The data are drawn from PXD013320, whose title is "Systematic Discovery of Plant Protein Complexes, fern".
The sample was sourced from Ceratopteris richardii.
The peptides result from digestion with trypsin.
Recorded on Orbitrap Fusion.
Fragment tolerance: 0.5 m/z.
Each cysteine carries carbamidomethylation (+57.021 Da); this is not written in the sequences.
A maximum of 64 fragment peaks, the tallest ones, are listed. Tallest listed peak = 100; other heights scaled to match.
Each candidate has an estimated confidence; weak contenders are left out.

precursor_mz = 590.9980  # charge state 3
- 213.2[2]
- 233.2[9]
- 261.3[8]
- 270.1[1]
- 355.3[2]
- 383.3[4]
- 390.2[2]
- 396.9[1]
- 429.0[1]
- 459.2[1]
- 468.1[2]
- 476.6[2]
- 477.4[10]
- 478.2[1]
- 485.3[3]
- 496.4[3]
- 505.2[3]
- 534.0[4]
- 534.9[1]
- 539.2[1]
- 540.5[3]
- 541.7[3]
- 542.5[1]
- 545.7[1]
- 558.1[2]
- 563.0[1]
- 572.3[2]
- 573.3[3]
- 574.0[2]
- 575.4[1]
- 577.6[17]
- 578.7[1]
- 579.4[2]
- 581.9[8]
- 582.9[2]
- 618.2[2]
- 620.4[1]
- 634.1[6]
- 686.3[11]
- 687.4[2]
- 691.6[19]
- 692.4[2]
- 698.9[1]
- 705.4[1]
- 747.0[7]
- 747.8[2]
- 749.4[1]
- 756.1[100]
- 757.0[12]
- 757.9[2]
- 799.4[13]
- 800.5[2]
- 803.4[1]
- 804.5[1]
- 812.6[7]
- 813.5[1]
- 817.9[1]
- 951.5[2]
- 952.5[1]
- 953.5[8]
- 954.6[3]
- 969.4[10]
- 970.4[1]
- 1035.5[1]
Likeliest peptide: FLEDISIPHVVLFNK 99%
Modifications: none; Molecular formula: C85H131N19O22; Calculated monoisotopic mass: 1769.9716 Da; Cleavages seen: 6 of 14; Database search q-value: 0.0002; Protein: Protein disulfide-isomerase (KP509_01G011100, A0A8T2VI33); Protein positions: 239-253; Protein's organism: Ceratopteris richardii; Measured neutral mass: 1769.972 Da; Residues whose order the peaks leave open: L2-E3, P8-K15
Annotation:
- 213.2[2] (?)
- 233.2[9] (a(2))
- 261.3[8] (y(2) or b(2))
- 270.1[1] (?)
- 355.3[2] (?)
- 383.3[4] (?)
- 390.2[2] (?)
- 396.9[1] (?)
- 429.0[1] (?)
- 459.2[1] (?)
- 468.1[2] (?)
- 476.6[2] (?)
- 477.4[10] (y(8)^2)
- 478.2[1] (?)
- 485.3[3] (?)
- 496.4[3] (?)
- 505.2[3] (b(4))
- 534.0[4] (y(9)^2)
- 534.9[1] (?)
- 539.2[1] (?)
- 540.5[3] (?)
- 541.7[3] (?)
- 542.5[1] (?)
- 545.7[1] (?)
- 558.1[2] (?)
- 563.0[1] (?)
- 572.3[2] (?)
- 573.3[3] (?)
- 574.0[2] (?)
- 575.4[1] (?)
- 577.6[17] (y(10)^2)
- 578.7[1] (?)
- 579.4[2] (?)
- 581.9[8] (?)
- 582.9[2] (?)
- 618.2[2] (b(5))
- 620.4[1] (?)
- 634.1[6] (y(11)^2)
- 686.3[11] (?)
- 687.4[2] (?)
- 691.6[19] (y(12)^2)
- 692.4[2] (?)
- 698.9[1] (?)
- 705.4[1] (?)
- 747.0[7] (?)
- 747.8[2] (?)
- 749.4[1] (?)
- 756.1[100] (y(13)^2 or b(13)^2)
- 757.0[12] (?)
- 757.9[2] (?)
- 799.4[13] (?)
- 800.5[2] (?)
- 803.4[1] (?)
- 804.5[1] (?)
- 812.6[7] (y(14)^2)
- 813.5[1] (?)
- 817.9[1] (?)
- 951.5[2] (?)
- 952.5[1] (?)
- 953.5[8] (y(8))
- 954.6[3] (y(8) iso1)
- 969.4[10] (?)
- 970.4[1] (?)
- 1035.5[1] (?)